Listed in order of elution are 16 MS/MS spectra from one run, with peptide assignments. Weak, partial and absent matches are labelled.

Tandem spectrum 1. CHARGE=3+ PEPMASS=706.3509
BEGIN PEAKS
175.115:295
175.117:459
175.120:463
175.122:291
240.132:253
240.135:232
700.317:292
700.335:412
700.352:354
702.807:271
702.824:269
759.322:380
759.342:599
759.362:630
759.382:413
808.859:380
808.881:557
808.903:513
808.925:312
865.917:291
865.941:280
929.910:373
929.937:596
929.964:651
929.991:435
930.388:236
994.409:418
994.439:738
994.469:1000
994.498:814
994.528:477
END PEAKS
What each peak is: 175.12 [y1 +R], 702.82 [y11++], 759.36 [y12++ +I], 808.90 [y13++ +V], 929.96 [y15++ +EL], 994.47 [y16++ +E], 240.14 [b2-H2O], 700.34 [p-NH3+++]
Hits:
  KEELVIQSEHYRGEQDR at M+1 [0.90]
Order not fixed by the main ion series: E3-L4, Q7-D16

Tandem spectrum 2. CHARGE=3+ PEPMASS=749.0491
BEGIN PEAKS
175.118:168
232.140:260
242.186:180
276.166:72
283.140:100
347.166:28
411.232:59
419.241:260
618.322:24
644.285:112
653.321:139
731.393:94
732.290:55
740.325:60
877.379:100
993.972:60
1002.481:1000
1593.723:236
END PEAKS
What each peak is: 175.12 [y1 +R], 232.14 [y2 +G], 347.17 [y3 +N[Deamidated]], 877.38 [y7], 1593.72 [y13], 1002.48 [y17++], 242.19 [b2 +LK], 740.33 [y12-NH3++], 993.97 [y17-NH3++], 283.14 [internal PGQ], 411.23 [internal KPGQ]
Hits:
  LKPGQKPQQTYVEQC[Carbamidomethyl]LN[Deamidated]GR [0.80]
  LKPGQKPQETYVEQC[Carbamidomethyl]LNGR [0.05]
More than one sequence is compatible with the scan.

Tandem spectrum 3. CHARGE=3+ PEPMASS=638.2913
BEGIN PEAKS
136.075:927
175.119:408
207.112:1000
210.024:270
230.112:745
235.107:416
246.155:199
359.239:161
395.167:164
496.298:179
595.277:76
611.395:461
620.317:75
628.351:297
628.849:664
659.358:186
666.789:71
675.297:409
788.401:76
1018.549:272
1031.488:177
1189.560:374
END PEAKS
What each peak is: 175.12 [y1 +R], 246.16 [y2 +A], 359.24 [y3 +I], 496.30 [y4 +H], 659.36 [y5 +Y], 788.40 [y6 +E], 1031.49 [y8 +NE], 1189.56 [y10 +SA], 595.28 [y10++], 675.30 [y11++ +C[Carbamidomethyl]], 235.11 [b2 +AY], 666.79 [y11-NH3++], 207.11 [a2], 230.11 [internal TQ], 136.08 [immonium Y]
Hits:
  AYTQVC[Carbamidomethyl]SANEEYHIAR at M+1 [0.98]
Order not fixed by the main ion series: A1-Y2, T3-V5, S7-A8, N9-E10

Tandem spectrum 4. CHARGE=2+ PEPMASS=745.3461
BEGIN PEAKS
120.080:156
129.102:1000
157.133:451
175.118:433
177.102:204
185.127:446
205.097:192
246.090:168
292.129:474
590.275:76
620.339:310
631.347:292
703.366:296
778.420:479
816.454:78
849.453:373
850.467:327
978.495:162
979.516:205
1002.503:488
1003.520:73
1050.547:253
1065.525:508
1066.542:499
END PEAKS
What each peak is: 175.12 [y1 +R], 631.35 [y6], 778.42 [y7 +F], 849.45 [y8 +A], 978.50 [y9 +E], 1065.53 [y10 +S], 205.10 [b2 +GF], 292.13 [b3 +S], 590.28 [y11-NH3++], 177.10 [a2], 120.08 [immonium F]
Hits:
  GFSMSEAFAADAKR at M+2 [0.90]
Order not fixed by the main ion series: G1-F2, A9-K13

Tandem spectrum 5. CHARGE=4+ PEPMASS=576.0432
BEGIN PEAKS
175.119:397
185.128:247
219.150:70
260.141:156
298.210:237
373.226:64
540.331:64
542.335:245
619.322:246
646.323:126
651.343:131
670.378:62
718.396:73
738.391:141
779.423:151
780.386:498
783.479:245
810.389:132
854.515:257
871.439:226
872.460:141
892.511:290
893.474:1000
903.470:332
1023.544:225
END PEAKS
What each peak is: 175.12 [y1 +R], 619.32 [y5], 718.40 [y6 +V], 872.46 [y8 +GP], 540.33 [b5], 871.44 [b8 +MAE], 646.32 [b11++ +HWP]
Hits:
  RLQAAMAEHWPHGPVEIAMR at M+1 [0.90]
Order not fixed by the main ion series: R1-A5, M6-E8, H9-P11, G13-P14, E16-M19

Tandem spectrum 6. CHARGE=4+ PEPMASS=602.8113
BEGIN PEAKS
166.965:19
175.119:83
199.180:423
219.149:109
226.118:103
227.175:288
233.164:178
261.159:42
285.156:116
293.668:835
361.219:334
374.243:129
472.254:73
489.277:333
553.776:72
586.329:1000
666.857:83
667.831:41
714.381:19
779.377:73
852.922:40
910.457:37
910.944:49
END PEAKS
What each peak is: 175.12 [y1 +R], 361.22 [y3 +SV], 489.28 [y4 +Q], 586.33 [y5 +P], 293.67 [y5++], 227.18 [b2 +LL], 374.24 [b3 +F], 666.86 [b12++], 910.46 [b17++], 472.25 [y4-NH3], 285.16 [y5-NH3++], 779.38 [y15-NH3++], 199.18 [a2], 226.12 [internal PQ], 233.16 [internal LF-CO], 261.16 [internal LF]
Hits:
  LLFINTEHHGVALDGSDPQSVR at M+3 [0.90]
Order not fixed by the main ion series: I4-A12, L13-D17, S20-V21

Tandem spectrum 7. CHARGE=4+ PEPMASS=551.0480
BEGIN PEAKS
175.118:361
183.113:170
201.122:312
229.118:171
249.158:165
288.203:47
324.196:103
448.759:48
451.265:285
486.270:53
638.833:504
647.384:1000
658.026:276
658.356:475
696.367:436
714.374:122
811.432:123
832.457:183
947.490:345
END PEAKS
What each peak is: 175.12 [y1 +R], 288.20 [y2 +L], 451.27 [y3 +Y], 647.38 [y5 +PV], 324.20 [y5++], 832.46 [y7 +GQ], 947.49 [y8 +D], 638.83 [y12++], 658.03 [y18+++], 696.37 [y19+++ +D], 229.12 [b2 +LD], 714.37 [b6], 811.43 [b7 +P], 201.12 [a2], 658.36 [y18+++ 13C]
Hits:
  LDLTRDPLGSGKDGQPVYLR at M+1 [0.99]
Order not fixed by the main ion series: L3-D6, G9-K12, G14-Q15, P16-V17

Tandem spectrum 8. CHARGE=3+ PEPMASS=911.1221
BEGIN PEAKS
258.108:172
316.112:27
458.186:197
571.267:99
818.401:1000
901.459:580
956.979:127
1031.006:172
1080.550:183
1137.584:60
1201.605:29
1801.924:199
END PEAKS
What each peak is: 1801.92 [y17], 901.46 [y17++], 1031.01 [y19++ +MQ], 1080.55 [y20++ +V], 1201.61 [y22++ +EI], 258.11 [b3 +AAD], 458.19 [b5 +AE], 571.27 [b6 +I], 956.98 [y18-NH3++], 316.11 [internal DAE]
Hits:
  AADAEIVMQPTTSAELDQDGAEKVLK at M+1 [0.60]

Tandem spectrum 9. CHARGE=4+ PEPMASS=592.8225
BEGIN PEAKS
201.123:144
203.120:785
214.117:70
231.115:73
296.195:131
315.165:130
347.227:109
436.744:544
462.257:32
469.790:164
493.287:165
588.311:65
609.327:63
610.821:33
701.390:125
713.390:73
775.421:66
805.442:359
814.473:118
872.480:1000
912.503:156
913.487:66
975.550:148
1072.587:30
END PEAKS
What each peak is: 347.23 [y3 +TVK], 462.26 [y4 +N[Deamidated]], 609.33 [y5 +F], 805.44 [y7 +PV], 975.55 [y9 +GL], 912.50 [y18++], 713.39 [y22+++], 231.12 [b2 +MV], 203.12 [a2], 588.31 [p-H2O++++], 201.12 [internal VT], 214.12 [internal VGG], 315.17 [internal GGVT]
Hits:
  MVGGVTPGKGGTTHLGLPVFN[Deamidated]TVK [0.90]
Error: -0.5 ppm
Order not fixed by the main ion series: M1-V2, G3-T6, P7-L15, G16-L17, P18-V19, T22-K24

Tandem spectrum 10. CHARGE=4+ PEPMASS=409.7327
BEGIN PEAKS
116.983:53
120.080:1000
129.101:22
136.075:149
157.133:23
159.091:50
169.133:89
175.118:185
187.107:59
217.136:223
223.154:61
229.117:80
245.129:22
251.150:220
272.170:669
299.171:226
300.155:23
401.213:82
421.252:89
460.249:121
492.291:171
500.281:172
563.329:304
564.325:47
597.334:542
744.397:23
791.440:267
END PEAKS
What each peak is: 175.12 [y1 +R], 272.17 [y2 +P], 401.21 [y3 +E], 500.28 [y4 +V], 597.33 [y5 +P], 299.17 [y5++], 744.40 [y6 +F], 251.15 [b2 +HL], 421.25 [b4 +IG], 492.29 [b5 +A], 563.33 [b6 +A], 791.44 [b8 +ID], 223.15 [a2], 229.12 [internal ID], 245.13 [internal FP], 300.16 [internal AID], 120.08 [immonium F]
Hits:
  HLIGAAIDVFPVEPR at M+2 [0.99]
Order not fixed by the main ion series: H1-L2, I3-G4, I7-D8

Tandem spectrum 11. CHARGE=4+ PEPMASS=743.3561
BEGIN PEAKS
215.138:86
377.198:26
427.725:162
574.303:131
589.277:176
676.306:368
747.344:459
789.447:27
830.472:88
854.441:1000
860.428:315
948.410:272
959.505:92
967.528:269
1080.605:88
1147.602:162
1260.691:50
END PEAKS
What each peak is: 377.20 [y3 +AMR], 589.28 [y5 +PD], 676.31 [y6 +S], 747.34 [y7 +A], 860.43 [y8 +I], 959.51 [y9 +V]
Hits:
  VGMDDLAAEM[Oxidation]KGGDLNYDVVIASPDAMR at M+1 [0.30]
  VGM[Oxidation]DDLAAEMKGGDLNYDVVIASPDAMR at M+1 [0.30]
Too few site-determining ions to place the modification firmly.

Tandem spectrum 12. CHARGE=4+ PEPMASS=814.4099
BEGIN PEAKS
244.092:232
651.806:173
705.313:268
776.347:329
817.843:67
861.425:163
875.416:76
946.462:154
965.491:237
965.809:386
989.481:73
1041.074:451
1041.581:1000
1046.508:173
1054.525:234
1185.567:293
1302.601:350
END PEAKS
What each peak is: 705.31 [y6], 776.35 [y7 +A], 875.42 [y8 +V], 1302.60 [y12], 651.81 [y12++], 1054.53 [b11], 1185.57 [b12 +M], 244.09 [internal NE]
Hits:
  ADAYGHGIGLVMPSIIAQGVPC[Carbamidomethyl]VAVASNEEAR at M+2 [0.60]

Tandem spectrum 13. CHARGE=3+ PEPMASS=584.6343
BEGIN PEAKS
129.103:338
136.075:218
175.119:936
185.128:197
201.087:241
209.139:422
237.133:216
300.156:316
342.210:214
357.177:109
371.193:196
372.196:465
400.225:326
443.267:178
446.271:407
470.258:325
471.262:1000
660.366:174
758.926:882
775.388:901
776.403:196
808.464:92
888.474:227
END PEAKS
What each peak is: 175.12 [y1 +R], 446.27 [y4 +TAV], 660.37 [y6 +DV], 775.39 [y7 +D], 888.47 [y8 +I], 201.09 [b2 +AE]
Hits:
  AEEFTTALIDDVTAVR at M+1 [0.90]
Order not fixed by the main ion series: A1-E2, E3-L8, D11-V12, T13-V15

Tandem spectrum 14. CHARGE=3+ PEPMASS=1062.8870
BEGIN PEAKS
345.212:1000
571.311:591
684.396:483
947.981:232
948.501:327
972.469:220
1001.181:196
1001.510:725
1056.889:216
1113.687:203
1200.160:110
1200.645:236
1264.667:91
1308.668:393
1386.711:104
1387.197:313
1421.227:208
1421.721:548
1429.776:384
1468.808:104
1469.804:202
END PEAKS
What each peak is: 345.21 [y3 +PTK], 571.31 [y5 +PE], 684.40 [y6 +L], 1200.16 [y21++], 1264.67 [y22++ +E], 1386.71 [y24++ +DE], 1001.18 [y27+++ +SAA], 1421.23 [b26++], 1056.89 [p-NH3+++], 1001.51 [y27+++ 13C], 1421.72 [b26++ 13C]
Hits:
  IASAADEEGLKDLQVEMIDRFGLLPEPTK at M+1 [0.60]

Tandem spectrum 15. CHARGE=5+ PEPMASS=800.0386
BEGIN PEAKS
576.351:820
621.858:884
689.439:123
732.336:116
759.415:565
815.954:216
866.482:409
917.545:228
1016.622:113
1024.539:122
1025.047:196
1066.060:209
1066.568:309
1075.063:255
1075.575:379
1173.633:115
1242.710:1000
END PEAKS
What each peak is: 576.35 [y5], 689.44 [y6 +L], 917.55 [y8 +EV], 1016.62 [y9 +V], 1242.71 [y11 +PE], 621.86 [y11++], 759.42 [y14++ +SST], 815.95 [y15++ +L], 866.48 [y16++ +T], 1024.54 [b21++], 1075.06 [b22++ +T], 1066.06 [b22-H2O++], 1173.63 [b24-NH3++], 1025.05 [b21++ 13C], 1066.57 [b22-H2O++ 13C]
Hits:
  AGEVGFIIASIKDIHGAPVGDTLTLSSTPEVEVLPGFKK at M+3 [0.90]
Order not fixed by the main ion series: A1-D21, S26-T28, P29-E30, E32-V33, P35-K39

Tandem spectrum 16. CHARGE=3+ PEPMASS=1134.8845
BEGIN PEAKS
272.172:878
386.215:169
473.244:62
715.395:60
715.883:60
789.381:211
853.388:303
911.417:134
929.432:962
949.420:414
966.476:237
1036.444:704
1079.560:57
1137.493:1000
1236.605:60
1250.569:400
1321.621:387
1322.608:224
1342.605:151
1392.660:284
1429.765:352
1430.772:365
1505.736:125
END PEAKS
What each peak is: 272.17 [y2 +PR], 386.22 [y3 +N], 473.24 [y4 +S], 789.38 [y7 +TNT], 949.42 [y8 +C[Carbamidomethyl]], 1036.44 [y9 +S], 1137.49 [y10 +T], 1250.57 [y11 +I], 1321.62 [y12 +A], 1392.66 [y13 +A], 1505.74 [y14 +I], 929.43 [b9], 1342.61 [b13], 911.42 [b9-H2O]
Hits:
  GIAGSWEEVPGQMPDGAVIIAAITSC[Carbamidomethyl]TNTSNPR at M+3 [0.90]
Order not fixed by the main ion series: G1-V9, P10-M13, P14-I19, T27-T29, P32-R33

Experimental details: The material is from Pseudomonas putida KT2440. Experimental condition: strain: PaW85 (KT2440 isogenic); material: whole cells; genotype: rluA deletion; medium: M9 glucose + casamino acids; time: mid-log phase. Proteolytic enzyme: trypsin. Which instrument? LTQ Orbitrap XL.